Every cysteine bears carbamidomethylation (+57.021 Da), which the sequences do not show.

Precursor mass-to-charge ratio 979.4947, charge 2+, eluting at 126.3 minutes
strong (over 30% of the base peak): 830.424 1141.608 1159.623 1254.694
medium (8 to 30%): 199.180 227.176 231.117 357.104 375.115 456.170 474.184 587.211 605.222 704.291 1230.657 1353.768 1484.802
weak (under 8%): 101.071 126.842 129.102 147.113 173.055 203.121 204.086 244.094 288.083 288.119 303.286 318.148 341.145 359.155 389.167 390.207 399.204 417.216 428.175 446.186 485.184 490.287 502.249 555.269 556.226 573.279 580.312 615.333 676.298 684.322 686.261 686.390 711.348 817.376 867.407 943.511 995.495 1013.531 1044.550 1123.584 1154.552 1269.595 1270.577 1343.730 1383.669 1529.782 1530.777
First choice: DGDSVMVLPTIPEEEAKK (very high)
Formula: C84H140N20O31S | Monoisotopic mass: 1956.9714 Da | Matched intensity: 62% | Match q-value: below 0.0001 | Protein: Peroxiredoxin-6 (PRDX6, P30041) | Residues: 183-200 | Measured neutral mass: 1956.975 Da | Residues the ladder does not order: D1-G2, P12-K17
Ion assignments: y1-H2O 129.102, y1 147.113, b2 173.055, internal-VM-CO 203.121, internal-VM 231.117, b3 288.083, internal-SVM 318.148, b4-H2O 357.104, internal-GDSV 359.155, b4 375.115, internal-SVMV 417.216, a5 446.186, b5-H2O 456.170, b5 474.184, internal-PEEE 485.184, internal-PEEEA 556.226, b6-H2O 587.211, b6 605.222, a7 676.298, internal-PEEEAK 684.322, b7 704.291, b8 817.376, y7 830.424, y8 943.511, y9 1044.550, y10 1141.608, y11 1254.694, y12 1353.768, y13 1484.802
Another precursor seems to contribute: IITTGELAPQETTITEIK (2+), giving b2 227.176, y4 490.287, b6 615.333, y10 1159.623, y11 1230.657

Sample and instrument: Biological source: Homo sapiens. Experimental condition: material: brain tissue; clinical group: control. Proteins were cut into peptides with trypsin. Acquired on Q Exactive HF with HCD.